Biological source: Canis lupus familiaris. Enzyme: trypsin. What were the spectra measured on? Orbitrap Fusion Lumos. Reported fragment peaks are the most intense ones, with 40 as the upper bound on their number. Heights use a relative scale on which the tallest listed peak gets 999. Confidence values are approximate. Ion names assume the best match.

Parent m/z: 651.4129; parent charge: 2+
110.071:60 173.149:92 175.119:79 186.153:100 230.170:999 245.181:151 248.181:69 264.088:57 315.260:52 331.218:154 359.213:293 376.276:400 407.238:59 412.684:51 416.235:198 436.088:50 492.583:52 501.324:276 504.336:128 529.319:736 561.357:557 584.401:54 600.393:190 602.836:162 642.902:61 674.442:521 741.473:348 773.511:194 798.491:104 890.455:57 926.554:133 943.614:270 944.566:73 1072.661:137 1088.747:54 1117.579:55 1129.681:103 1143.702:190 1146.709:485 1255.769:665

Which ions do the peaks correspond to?
376.276 y1 +K(tmt); 504.336 y2 +Q; 561.357 y3 +G; 674.442 y4 +L; 773.511 y5 +V; 943.614 y7 +GL; 359.213 b1 +(tmt)-E; 416.235 b2 +G; 529.319 b3 +L; 741.473 b5 +VL; 798.491 b6 +G; 926.554 b7 +Q; 331.218 a1; 501.324 a3; 642.902 p-NH3 2+; 230.170 intact tag

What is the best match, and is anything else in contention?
{"(tmt)-EGLVLGQK(tmt)": "99%"}

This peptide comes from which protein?
Zinc finger FYVE domain-containing protein (A0A8C0Q0R6), residues 731 to 738 (shared; other genes: 1).

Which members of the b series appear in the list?
b1, b2, b3, b5, b6 and b7.

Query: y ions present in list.
y1, y2, y3, y4, y5 and y7.